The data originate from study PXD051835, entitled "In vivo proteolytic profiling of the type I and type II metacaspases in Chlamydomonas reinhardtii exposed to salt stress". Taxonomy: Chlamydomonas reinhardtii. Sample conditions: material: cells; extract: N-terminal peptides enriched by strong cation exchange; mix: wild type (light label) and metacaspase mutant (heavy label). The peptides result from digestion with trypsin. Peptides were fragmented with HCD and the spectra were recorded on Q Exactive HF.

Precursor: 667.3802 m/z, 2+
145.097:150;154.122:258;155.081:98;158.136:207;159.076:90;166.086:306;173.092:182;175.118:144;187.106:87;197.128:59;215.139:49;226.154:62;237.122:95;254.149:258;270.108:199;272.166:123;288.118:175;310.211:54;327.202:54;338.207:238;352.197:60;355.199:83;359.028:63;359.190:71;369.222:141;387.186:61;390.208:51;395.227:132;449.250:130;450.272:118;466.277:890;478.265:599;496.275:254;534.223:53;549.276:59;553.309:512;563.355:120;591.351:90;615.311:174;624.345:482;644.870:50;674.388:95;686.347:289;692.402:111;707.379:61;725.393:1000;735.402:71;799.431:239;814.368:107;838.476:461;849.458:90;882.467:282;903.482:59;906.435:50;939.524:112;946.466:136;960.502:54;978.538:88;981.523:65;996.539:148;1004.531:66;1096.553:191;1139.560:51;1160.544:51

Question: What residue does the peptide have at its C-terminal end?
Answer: Arginine (R)

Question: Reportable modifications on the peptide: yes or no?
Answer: Yes, the peptide has cyclisation to pyroglutamate on the N-terminus.

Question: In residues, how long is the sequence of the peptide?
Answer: 13 amino acid residues.

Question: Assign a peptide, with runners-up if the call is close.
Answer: [Gln->pyro-Glu]-QLLGTLTASPPPR (confident)

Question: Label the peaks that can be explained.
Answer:
y7	725.393
y4	466.277
b5-H2O	478.265
y5	553.309
y6	624.345
y8	838.476
b5	496.275
b3	338.207
int(TA)	173.092
int(TA-CO)	145.097
y10	996.539
y1	175.118
y3	369.222
b4	395.227
y4-NH3	449.250
y9	939.524
b7-H2O	692.402
int(TA-H2O)	155.081
b6-H2O	591.351
int(GT)	159.076
y10-H2O	978.538
y7-H2O	707.379
y3-NH3	352.197
a2	197.128
a3	310.211
int(TL)	215.139

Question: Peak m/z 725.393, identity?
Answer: Peak m/z 725.393 -> y7: the last 7 residues (TASPPPR), charge 1+.

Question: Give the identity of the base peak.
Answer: m/z 725.393: y7, the last 7 residues (TASPPPR), charge 1+.

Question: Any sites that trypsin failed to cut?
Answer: The peptide contains none.

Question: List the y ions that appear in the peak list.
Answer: y1, y3, y4, y5, y6, y7, y8, y9 and y10.